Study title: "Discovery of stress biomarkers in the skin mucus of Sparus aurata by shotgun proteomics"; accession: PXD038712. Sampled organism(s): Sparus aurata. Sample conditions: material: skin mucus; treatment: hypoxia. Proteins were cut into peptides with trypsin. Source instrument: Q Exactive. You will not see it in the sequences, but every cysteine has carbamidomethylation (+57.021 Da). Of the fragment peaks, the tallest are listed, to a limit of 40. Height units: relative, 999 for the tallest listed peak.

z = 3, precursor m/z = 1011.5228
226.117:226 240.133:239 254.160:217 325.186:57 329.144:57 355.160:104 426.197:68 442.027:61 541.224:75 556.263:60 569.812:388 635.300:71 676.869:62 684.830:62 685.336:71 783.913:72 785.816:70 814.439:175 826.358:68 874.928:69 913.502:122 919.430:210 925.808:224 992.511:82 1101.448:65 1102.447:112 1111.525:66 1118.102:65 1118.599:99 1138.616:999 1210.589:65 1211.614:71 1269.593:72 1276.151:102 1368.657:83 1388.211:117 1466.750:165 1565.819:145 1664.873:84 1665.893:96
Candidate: EKPQEADGIDSVVVVDNVPQVGPERLDK
Certainty: 90%
Molecular formula: C130H214N36O47
Error: +0.1 ppm
Matched intensity: 72%
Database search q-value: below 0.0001
Protein's organism: Sparus aurata
Residues whose order the peaks leave open: E1-K2, P3-D7, G8-V12, D16-V18, P19-Q20, G22-K28
Peaks accounted for: 1138.616 [y10+] | 569.812 [y10++] | 240.133 [b2-H2O+] | 226.117 [internal PQ] | 925.808 [y26+++] | 814.439 [y7+] | 1466.750 [y13+] | 1565.819 [y14+] | 913.502 [y8+] | 1388.211 [y26++] | 355.160 [internal PQE] | 1118.599 [y21++ isotope] | 1664.873 [y15+] | 1368.657 [b13+] | 541.224 [internal PQEAD] | 1269.593 [b12+] | 783.913 [b15++] | 635.300 [b12++] | 685.336 [b13++ isotope] | 426.197 [internal PQEA] | 1118.102 [y21++] | 684.830 [b13++] | 329.144 [internal QEA] | 325.186 [internal VPQ]